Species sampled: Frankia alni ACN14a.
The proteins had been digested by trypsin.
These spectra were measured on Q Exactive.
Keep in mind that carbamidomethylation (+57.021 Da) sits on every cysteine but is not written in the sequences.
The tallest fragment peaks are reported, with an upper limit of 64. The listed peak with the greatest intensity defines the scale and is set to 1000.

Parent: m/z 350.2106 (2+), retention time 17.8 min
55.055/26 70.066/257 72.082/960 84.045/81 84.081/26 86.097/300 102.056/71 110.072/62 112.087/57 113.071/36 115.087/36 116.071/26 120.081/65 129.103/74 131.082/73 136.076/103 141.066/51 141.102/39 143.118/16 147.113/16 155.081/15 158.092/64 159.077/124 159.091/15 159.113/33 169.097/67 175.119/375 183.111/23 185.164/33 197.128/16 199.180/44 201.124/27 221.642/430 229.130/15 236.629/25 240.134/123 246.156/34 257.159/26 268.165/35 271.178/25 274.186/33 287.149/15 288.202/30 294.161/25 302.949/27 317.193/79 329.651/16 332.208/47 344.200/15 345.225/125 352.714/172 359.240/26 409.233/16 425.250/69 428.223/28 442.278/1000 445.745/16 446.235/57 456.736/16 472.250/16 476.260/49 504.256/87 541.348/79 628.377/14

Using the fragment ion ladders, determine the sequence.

In neutral form, the 2+ precursor at m/z 350.2106 has a mass of 698.407 Da.

y series, C-terminal end first, starting from the mass of water plus a proton (19.018):
y1 175.119: +156.101 = R
y2 274.186: +99.067 = V
y3 345.225: +71.039 = A
y4 442.278: +97.053 = P
y5 541.348: +99.070 = V
y6 628.377: +87.029 = S
Final y -> MH+: 71.04 = A

The peptide ASVPAVR is the match, with a theoretical mass of 698.408 Da.

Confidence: 99%
Explained peaks:
- 70.066: immonium P
- 72.082: immonium V
- 112.087: immonium R-NH3
- 131.082: a_2
- 141.066: b_2-H2O
- 141.102: PA-CO internal
- 158.092: y_1-NH3
- 159.077: b_2
- 169.097: PA internal
- 175.119: y_1
- 197.128: VP internal
- 221.642: y_4++
- 240.134: b_3-H2O
- 257.159: y_2-NH3
- 268.165: VPA internal
- 271.178: y_5++
- 274.186: y_2
- 345.225: y_3
- 425.250: y_4-NH3
- 442.278: y_4
- 541.348: y_5
- 628.377: y_6